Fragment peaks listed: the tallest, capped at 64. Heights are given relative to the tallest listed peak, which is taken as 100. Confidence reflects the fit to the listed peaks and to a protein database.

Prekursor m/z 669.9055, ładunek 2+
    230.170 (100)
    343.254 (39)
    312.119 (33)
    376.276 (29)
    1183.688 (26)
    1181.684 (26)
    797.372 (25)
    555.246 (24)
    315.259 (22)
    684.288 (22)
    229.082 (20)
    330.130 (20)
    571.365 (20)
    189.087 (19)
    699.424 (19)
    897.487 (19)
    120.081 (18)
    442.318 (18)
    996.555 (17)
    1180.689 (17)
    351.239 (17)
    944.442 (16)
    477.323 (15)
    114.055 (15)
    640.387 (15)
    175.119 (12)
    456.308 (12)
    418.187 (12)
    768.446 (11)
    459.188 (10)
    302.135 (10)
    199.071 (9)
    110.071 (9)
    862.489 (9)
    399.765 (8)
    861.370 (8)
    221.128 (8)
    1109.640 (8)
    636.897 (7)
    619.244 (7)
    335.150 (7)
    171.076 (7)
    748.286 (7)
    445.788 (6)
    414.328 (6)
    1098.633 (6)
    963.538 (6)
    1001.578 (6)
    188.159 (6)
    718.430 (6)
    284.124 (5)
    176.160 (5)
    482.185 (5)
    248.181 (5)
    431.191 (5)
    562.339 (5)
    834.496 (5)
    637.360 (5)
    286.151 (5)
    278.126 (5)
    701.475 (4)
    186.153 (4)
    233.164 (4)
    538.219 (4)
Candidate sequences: {"(+229.16)-LVEQYTK(+229.16)": "near certain"}
Modifications: a TMT 6/10/11-plex tag on the N-terminus and a TMT 6/10/11-plex tag on K7 | Matched intensity: 40% | Backbone bonds with an ion: 6 of 6 | Measured neutral mass: 1337.796 Da | Order not fixed by the main ion series: none
Fragment annotation:
    230.170 (100) tag ion
    343.254 (39) b1
    312.119 (33) none
    376.276 (29) y1
    1183.688 (26) none
    1181.684 (26) none
    797.372 (25) none
    555.246 (24) none
    315.259 (22) a1
    684.288 (22) none
    229.082 (20) none
    330.130 (20) none
    571.365 (20) b3
    189.087 (19) none
    699.424 (19) b4
    897.487 (19) y5
    120.081 (18) none
    442.318 (18) b2
    996.555 (17) y6
    1180.689 (17) none
    351.239 (17) none
    944.442 (16) none
    477.323 (15) y2
    114.055 (15) none
    640.387 (15) y3
    175.119 (12) none
    456.308 (12) none
    418.187 (12) none
    768.446 (11) y4
    459.188 (10) none
    302.135 (10) none
    199.071 (9) none
    110.071 (9) none
    862.489 (9) b5
    399.765 (8) none
    861.370 (8) none
    221.128 (8) none
    1109.640 (8) none
    636.897 (7) none
    619.244 (7) none
    335.150 (7) none
    171.076 (7) none
    748.286 (7) none
    445.788 (6) none
    414.328 (6) a2
    1098.633 (6) none
    963.538 (6) b6
    1001.578 (6) none
    188.159 (6) none
    718.430 (6) none
    284.124 (5) none
    176.160 (5) none
    482.185 (5) none
    248.181 (5) none
    431.191 (5) none
    562.339 (5) none
    834.496 (5) a5
    637.360 (5) none
    286.151 (5) none
    278.126 (5) none
    701.475 (4) none
    186.153 (4) none
    233.164 (4) none
    538.219 (4) none

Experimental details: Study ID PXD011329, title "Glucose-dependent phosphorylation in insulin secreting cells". Sample from Rattus norvegicus. The sample: strain: INS-1E; material: cell lysate; medium: Krebs-Ringer bicarbonate HEPES buffer; multiplexed conditions: high glucose 16.7 mM and low glucose 2.5 mM at 5, 30 and 60 min. Protease: trypsin. MS/MS acquired on LTQ Orbitrap Elite.